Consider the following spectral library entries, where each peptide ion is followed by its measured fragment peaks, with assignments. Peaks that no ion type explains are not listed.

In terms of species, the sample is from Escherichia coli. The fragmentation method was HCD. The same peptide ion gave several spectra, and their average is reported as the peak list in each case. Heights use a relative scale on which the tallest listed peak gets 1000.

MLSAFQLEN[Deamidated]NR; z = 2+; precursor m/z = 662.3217
101.072=414 [imm Q] 104.053=358 [imm M] 120.081=1000 [imm F] 175.119=780 [y1] 217.137=907 [a2]
245.133=293 [b2] 289.163=782 [y2] 646.322=262 [y5] 774.373=206 [y6] 921.443=268 [y7]
992.482=165 [y8] 1079.515=492 [y9]
Posterior probability: 85%
Not ruled out: MLSAFQLENN[Deamidated]R (10%)

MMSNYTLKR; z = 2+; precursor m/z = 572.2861
84.081=488 [imm K-17] 86.097=928 [imm L/I] 87.056=103 [imm N] 104.053=634 [imm M] 136.076=360 [imm Y]
175.119=501 [y1] 235.093=579 [a2] 263.088=200 [b2] 441.248=195 [y7^2] 506.766=187 [y8^2]
517.346=189 [y4] 680.410=180 [y5] 794.453=204 [y6] 864.458=145 [y7-17] 881.484=1000 [y7]
1012.525=267 [y8]
Posterior probability: 99%

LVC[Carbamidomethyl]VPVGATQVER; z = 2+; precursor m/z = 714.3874
101.071=11 [imm Q] 133.043=171 [imm C(cam)] 175.119=66 [y1] 185.165=145 [a2] 213.160=150 [b2]
345.195=17 [a3] 359.174=14 [internal VC[Carbamidomethyl]V] 373.190=388 [b3] 444.265=19 [a4] 472.258=18 [b4]
478.762=92 [y9^2] 632.335=19 [y5] 703.376=17 [y6] 760.394=100 [y7] 859.464=41 [y8]
938.508=21 [y9-18] 939.490=28 [y9-17] 956.515=1000 [y9] 1055.585=91 [y10] 1215.613=86 [y11]
Posterior probability: 99%